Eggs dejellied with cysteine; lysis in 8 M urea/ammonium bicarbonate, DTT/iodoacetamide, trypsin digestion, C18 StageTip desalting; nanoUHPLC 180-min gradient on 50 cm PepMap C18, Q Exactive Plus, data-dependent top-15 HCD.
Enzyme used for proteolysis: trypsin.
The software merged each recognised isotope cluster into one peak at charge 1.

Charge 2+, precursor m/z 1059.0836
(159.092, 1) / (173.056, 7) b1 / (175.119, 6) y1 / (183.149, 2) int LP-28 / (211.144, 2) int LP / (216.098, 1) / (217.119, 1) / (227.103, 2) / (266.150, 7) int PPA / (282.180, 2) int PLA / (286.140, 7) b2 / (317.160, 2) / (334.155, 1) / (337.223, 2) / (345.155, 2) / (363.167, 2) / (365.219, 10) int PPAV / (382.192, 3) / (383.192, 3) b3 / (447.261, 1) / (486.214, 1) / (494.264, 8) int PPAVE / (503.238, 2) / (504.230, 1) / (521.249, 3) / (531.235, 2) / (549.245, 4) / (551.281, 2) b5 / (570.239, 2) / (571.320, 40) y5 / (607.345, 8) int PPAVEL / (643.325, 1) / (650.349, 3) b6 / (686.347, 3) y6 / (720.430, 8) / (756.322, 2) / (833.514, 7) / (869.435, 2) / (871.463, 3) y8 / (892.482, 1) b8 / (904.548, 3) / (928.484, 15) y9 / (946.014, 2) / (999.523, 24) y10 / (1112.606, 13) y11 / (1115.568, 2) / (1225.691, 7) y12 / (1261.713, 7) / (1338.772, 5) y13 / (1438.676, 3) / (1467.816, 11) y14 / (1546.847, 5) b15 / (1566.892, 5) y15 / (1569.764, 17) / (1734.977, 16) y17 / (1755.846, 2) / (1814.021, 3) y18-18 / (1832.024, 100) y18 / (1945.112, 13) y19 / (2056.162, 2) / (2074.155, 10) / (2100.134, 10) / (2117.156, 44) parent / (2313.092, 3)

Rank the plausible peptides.
(carb)-ELPPAVELLLAGGKDPLADR
Confidence in the match: very likely

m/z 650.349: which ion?
m/z 650.349 = b6; the first 6 residues (ELPPAV), charge 1+.

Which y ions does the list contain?
y1, y5, y6, y8, y9, y10, y11, y12, y13, y14, y15, y17, y18 and y19.

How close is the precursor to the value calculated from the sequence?
Calculated m/z 1059.0837 implies an error of -0.1 ppm.

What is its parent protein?
Major vault protein (NEMVEDRAFT_v1g190506, A7SJL4), residues 424 to 443; the same sequence is also encoded elsewhere (other genes: 1).